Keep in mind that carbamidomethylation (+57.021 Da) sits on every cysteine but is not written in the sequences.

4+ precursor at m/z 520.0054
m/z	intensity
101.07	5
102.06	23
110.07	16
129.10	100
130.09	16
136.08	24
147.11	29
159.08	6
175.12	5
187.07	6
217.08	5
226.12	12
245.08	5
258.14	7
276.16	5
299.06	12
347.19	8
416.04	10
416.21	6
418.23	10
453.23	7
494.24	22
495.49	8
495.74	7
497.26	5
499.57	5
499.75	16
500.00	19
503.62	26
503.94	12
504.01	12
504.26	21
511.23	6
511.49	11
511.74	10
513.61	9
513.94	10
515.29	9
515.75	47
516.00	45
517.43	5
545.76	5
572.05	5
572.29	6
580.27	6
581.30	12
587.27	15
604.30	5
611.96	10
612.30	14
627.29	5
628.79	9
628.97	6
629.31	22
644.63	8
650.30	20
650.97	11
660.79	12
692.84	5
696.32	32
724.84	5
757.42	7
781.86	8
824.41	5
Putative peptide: KDATVNKM[Oxidation]GEYKDYAAEK
ID confidence: 0.99
Mods: oxidation on M8 | Elemental formula: C89H141N23O32S | Precursor mass error: +4.4 ppm | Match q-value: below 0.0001 | Neutral mass: 2075.992 Da
Peak labels: 147.11 y1, 276.16 y2, 347.19 y3, 418.23 y4, 581.30 y5, 696.32 y6, 824.41 y7, 494.24 y8^2, 587.27 y10^2, 660.79 y11^2, 724.84 y12^2, 781.86 y13^2, 611.96 y16^3, 650.30 y17^3, 416.21 b4, 515.29 b5, 258.14 b5^2, 757.42 b7, 545.76 b10^2, 627.29 b11^2, 499.57 b13^3, 129.10 y1-H2O, 130.09 y1-NH3, 628.79 y11-CH4SO^2, 226.12 b2-H2O, 497.26 b5-H2O, 612.30 b6-NH3, 515.75 precursor-NH3^4, 159.08 int(DA-CO), 187.07 int(DA), 102.06 imm(E), 136.08 imm(Y), 516.00 precursor-NH3^4 iso1

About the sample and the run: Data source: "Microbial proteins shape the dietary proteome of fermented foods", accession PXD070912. Recorded for this sample: material: tempeh; extract: SDS lysate, S-Trap tryptic peptides. For digestion, trypsin was used. Measured on Orbitrap Exploris 480 (HCD).